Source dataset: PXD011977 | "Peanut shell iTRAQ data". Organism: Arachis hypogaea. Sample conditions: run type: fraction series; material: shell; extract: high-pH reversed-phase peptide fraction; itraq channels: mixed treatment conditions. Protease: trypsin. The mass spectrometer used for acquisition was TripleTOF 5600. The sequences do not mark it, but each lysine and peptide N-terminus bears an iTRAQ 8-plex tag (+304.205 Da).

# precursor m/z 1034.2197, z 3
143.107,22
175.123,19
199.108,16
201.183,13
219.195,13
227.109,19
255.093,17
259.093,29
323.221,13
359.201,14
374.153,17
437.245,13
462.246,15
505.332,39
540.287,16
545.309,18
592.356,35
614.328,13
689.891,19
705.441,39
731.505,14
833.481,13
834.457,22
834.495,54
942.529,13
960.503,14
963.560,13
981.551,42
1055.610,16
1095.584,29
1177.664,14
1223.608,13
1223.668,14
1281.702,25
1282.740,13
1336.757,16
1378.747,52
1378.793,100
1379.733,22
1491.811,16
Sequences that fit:
  SLSLEFNQLSGELPPELGNLLQLER, 99%
Mods: only the fixed ones
Monoisotopic mass: 3099.6759 Da
Precursor mass error: -12.4 ppm
Explained intensity: 46%
Backbone bonds with an ion: 13 of 24
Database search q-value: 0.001
Observed mass: 3099.637 Da
Fragment annotation: {"505.332": "b2", "545.309": "y4", "592.356": "b3", "689.891": "y12^2", "705.441": "b4", "834.495": "b5", "942.529": "y8", "963.560": "b6-18", "981.551": "b6", "1055.610": "y9", "1095.584": "b7", "1223.668": "b8", "1281.702": "y11", "1336.757": "b9", "1378.747": "y12"}